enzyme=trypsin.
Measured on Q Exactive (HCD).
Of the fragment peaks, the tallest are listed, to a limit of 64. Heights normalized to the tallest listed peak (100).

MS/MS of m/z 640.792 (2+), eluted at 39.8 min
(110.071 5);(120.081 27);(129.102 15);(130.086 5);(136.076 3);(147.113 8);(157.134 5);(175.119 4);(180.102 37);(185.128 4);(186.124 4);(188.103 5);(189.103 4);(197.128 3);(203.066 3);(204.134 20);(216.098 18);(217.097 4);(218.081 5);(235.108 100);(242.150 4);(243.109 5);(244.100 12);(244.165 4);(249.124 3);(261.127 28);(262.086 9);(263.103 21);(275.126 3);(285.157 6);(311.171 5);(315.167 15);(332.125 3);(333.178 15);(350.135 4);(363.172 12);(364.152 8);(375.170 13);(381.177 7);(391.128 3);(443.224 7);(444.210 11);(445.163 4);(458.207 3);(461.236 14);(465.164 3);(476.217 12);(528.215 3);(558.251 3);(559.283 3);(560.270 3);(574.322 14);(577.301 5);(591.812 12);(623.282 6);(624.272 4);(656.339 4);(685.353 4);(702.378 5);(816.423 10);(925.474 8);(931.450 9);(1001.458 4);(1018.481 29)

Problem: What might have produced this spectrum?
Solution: N(deam)FSDNQLQEGK (99%)

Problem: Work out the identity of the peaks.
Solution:
ion	m/z
y1	147.113
y2	204.134
y3	333.178
y4	461.236
y5	574.322
y6	702.378
y7	816.423
y8	931.450
y9	1018.481
b2	263.103
b3	350.135
b4	465.164
y1-H2O	129.102
y1-NH3	130.086
y2-H2O	186.124
y3-H2O	315.167
y4-H2O	443.224
y4-NH3	444.210
y6-NH3	685.353
y9-NH3	1001.458
b3-H2O	332.125
a2	235.108
internal SD	203.066
internal QL	242.150
internal NQ	243.109
immonium F	120.081